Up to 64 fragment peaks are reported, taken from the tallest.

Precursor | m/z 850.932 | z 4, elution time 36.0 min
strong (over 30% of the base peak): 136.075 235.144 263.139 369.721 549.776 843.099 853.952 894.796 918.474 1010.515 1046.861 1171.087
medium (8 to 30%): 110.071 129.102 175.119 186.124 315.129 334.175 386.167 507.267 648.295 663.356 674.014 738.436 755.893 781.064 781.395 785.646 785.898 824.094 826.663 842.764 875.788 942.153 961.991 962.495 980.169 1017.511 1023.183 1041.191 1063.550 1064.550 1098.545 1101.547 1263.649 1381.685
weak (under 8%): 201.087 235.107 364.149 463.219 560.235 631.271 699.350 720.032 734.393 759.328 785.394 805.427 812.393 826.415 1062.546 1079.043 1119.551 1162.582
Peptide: VYAENAAGVGKPSHPSEPVLAIDAC[Carbamidomethyl]EPPRNVR (99%)
Modified residues: carbamidomethylation on C25
Bonds covered: 20 of 31
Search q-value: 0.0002
Residues the ladder does not order: V1-Y2, G10-K11, P12-S13, A21-D23, A24-E26, P27-V31
Peak labels: 110.071 is immonium H; 136.075 is immonium Y; 175.119 is y1; 186.124 is internal GK; 201.087 is internal AE; 235.107 is internal YA; 235.144 is a2; 263.139 is b2; 315.129 is internal AEN; 334.175 is b3; 364.149 is internal YAE; 369.721 is y6^2+; 386.167 is internal AENA; 463.219 is b4; 549.776 is y9^2+; 560.235 is b5-NH3; 631.271 is b6-NH3; 648.295 is b6; 674.014 is y18^3+; 699.350 is y12^2+; 738.436 is y6; 755.893 is y13^2+; 759.328 is b8-NH3; 781.064 is y21^3+; 781.395 is y21^3+ isotope; 785.394 is y30^4+; 785.646 is y30^4+ isotope; 785.898 is y30^4+ 2nd isotope; 805.427 is y14^2+; 842.764 is y23^3+; 843.099 is y23^3+ isotope; 853.952 is y15^2+; 875.788 is y24^3+; 894.796 is y25^3+; 918.474 is y16^2+; 942.153 is y27^3+; 961.991 is y17^2+; 962.495 is y17^2+ isotope; 980.169 is y28^3+; 1010.515 is y18^2+; 1023.183 is y29^3+; 1046.861 is y30^3+; 1079.043 is y19^2+; 1098.545 is y9; 1162.582 is y21-NH3^2+; 1171.087 is y21^2+; 1263.649 is y23^2+; 1381.685 is b14

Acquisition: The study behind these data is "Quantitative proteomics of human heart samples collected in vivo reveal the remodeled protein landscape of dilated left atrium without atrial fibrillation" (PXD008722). Source species: Homo sapiens. Experimental condition: material: right atrium biopsy; clinical group: mitral valve regurgitation; fraction: 12. The enzyme used for digestion was trypsin. Spectra were recorded on Q Exactive using HCD fragmentation.